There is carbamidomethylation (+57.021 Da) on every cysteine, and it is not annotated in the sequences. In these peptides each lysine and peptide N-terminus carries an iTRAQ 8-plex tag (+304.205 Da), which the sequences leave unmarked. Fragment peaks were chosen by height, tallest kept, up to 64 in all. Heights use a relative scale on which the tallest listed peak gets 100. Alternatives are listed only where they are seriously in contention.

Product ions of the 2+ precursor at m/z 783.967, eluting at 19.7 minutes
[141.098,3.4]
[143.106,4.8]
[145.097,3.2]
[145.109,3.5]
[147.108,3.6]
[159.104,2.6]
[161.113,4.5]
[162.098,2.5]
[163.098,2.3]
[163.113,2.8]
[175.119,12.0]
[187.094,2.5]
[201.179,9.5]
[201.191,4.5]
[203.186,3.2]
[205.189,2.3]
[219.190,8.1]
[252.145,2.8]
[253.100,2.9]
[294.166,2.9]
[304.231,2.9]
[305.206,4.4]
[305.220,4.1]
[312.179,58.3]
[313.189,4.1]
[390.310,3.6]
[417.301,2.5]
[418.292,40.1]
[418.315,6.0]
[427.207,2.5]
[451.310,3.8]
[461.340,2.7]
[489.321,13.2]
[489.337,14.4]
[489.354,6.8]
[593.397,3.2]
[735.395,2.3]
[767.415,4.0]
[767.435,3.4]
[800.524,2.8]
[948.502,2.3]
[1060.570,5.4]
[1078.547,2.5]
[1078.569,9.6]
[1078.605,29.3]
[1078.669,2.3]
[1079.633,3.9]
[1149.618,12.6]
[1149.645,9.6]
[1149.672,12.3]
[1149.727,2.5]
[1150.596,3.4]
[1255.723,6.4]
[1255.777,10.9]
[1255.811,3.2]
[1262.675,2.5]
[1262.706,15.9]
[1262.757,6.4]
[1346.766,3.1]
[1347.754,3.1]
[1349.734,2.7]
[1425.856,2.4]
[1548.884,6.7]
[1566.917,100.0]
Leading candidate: LAPTIGIAVDHR
How sure: 99%
Chemical formula: C63[13C]7H119N20[15N]O19
Monoisotopic mass: 1565.9196 Da
Intensity explained: 36%
Backbone bonds with an ion: 6 of 11
Neutral mass: 1565.919 Da
Order not shown by the fragments: P3-I5, G6-V9
Annotated peaks: 175.12 [y1], 294.17 [y2-H2O], 312.18 [y2], 418.29 [b1], 427.21 [y3], 461.34 [a2], 489.34 [b2], 767.42 [y7], 800.52 [b5], 1078.61 [y10], 1149.65 [y11], 1255.78 [b10]

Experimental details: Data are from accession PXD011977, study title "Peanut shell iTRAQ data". Sample origin: Arachis hypogaea. Proteins were subjected to digestion with trypsin. MS/MS acquired on TripleTOF 5600.